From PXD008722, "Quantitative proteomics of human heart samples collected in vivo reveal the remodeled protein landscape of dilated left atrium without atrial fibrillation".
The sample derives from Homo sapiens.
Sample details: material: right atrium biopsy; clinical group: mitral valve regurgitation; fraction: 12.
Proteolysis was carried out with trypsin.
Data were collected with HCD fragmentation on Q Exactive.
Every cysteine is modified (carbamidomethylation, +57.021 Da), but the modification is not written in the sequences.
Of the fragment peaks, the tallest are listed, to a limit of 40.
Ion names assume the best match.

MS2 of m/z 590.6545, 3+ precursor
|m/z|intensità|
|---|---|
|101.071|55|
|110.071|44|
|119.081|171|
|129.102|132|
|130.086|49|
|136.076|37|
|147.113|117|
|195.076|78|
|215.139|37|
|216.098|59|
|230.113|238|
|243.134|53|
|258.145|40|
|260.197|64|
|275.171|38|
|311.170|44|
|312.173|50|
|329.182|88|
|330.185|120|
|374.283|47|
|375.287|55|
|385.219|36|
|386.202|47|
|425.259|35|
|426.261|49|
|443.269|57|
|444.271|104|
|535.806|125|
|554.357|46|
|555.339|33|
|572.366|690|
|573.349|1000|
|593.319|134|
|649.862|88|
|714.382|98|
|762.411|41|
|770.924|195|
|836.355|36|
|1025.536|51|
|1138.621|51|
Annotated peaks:
y1 +K	147.113
y2 +Q	275.171
y9 2+	535.806
y10 2+ +N(deam)	593.319
y11 2+ +I	649.862
y12 2+ +E	714.382
y13 2+ +L	770.924
b2 +TQ	230.113
y1-H2O	129.102
y1-NH3	130.086
y2-NH3	258.145
y3-H2O	385.219
y3-NH3	386.202
y13-NH3 2+	762.411
imm(Q)	101.071
What it could be: {"TQLEIN(deam)GRNNLIQQK": "highly likely"}
PTMs: deamidation on N6
Elemental formula: C74H128N24O26
Theoretical neutral mass: 1768.9432 Da
Intensity explained: 32%
Backbone bonds with an ion: 7 of 14
Order not shown by the fragments: T1-Q2, G7-Q13